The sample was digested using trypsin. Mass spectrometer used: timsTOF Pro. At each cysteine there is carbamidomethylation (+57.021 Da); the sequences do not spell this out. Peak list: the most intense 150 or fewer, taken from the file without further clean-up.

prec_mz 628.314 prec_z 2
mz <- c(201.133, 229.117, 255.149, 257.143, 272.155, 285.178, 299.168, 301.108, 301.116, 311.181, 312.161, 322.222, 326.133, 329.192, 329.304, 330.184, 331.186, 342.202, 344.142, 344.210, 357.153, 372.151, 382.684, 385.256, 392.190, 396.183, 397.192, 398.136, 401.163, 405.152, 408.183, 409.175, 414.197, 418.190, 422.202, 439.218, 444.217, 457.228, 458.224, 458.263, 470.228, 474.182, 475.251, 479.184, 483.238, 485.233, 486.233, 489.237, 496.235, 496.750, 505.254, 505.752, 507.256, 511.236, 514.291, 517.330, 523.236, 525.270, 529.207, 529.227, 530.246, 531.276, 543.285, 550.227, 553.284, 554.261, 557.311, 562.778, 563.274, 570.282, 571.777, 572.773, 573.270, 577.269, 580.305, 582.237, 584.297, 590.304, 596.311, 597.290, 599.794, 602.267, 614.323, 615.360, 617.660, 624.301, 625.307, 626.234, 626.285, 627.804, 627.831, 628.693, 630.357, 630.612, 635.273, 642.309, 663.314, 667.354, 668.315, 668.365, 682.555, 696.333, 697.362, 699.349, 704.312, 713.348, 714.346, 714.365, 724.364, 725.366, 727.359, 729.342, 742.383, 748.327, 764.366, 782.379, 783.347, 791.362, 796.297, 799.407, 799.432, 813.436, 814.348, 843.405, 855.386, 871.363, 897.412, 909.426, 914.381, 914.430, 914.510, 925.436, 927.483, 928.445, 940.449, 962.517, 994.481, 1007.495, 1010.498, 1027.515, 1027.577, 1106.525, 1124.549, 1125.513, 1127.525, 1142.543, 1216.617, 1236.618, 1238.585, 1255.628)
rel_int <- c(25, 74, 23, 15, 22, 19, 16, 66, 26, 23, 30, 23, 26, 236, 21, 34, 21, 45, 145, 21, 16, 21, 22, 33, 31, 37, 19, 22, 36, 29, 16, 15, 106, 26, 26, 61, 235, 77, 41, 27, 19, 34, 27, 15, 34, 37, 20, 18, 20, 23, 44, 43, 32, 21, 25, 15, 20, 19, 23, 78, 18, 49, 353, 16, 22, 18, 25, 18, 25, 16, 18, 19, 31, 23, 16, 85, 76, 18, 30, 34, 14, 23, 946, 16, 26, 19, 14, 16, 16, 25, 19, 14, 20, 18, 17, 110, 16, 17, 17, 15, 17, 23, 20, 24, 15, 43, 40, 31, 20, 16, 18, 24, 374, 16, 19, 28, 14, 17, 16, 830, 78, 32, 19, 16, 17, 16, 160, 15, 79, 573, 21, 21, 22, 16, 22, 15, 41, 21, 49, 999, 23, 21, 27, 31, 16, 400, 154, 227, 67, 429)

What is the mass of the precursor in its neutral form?
(m/z − 1.00728) × 2 = 1254.613 Da.

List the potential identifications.
IDLDGQAVDGPR
P(correct): 99%

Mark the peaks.
329.192  y3
444.217  y4
543.285  y5
614.323  y6
742.383  y7
799.407  y8
914.430  y9
1027.515  y10
1142.543  y11
571.777  y11²⁺
229.117  b2
342.202  b3
457.228  b4
642.309  b6
713.348  b7
311.181  y3-H2O
596.311  y6-H2O
597.290  y6-NH3
724.364  y7-H2O
782.379  y8-NH3
897.412  y9-NH3
1010.498  y10-NH3
505.254  y10-H2O²⁺
1125.513  y11-NH3
439.218  b4-H2O
496.235  b5-H2O
624.301  b6-H2O
909.426  b9-H2O
1255.628  precursor
299.168  int. QAV
301.116  int. DGQ
344.142  int. DLD
372.151  int. DGQA
401.163  int. DLDG
414.197  int. LDGQ
505.752  y10-H2O²⁺ 13C
625.307  b6-H2O 13C
714.346  b7 13C
725.366  y7-H2O 13C

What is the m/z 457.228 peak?
At m/z 457.228 the ion is b4, which denotes the first 4 residues (IDLD), charge 1+.

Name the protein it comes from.
N-acyl-D-glucosamine 2-epimerase (CCNA_03732, A0A0H3CCZ1), residues 43 to 54.

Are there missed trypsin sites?
Zero missed sites.

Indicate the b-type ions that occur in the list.
b2, b3, b4, b6 and b7.